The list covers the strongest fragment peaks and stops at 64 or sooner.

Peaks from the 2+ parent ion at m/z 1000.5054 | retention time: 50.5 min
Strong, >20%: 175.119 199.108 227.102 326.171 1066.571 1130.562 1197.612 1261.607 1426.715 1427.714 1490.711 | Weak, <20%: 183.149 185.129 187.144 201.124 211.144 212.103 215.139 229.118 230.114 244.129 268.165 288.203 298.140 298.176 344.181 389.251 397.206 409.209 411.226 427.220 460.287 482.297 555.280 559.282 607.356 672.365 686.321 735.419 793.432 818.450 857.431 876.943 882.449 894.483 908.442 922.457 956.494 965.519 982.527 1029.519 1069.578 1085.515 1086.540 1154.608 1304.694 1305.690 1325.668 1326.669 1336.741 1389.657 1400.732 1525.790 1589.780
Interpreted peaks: no assignments
Peptide: unknown
Measured neutral mass: 1998.996 Da

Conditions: The digesting enzyme was trypsin. The instrument used was Q Exactive.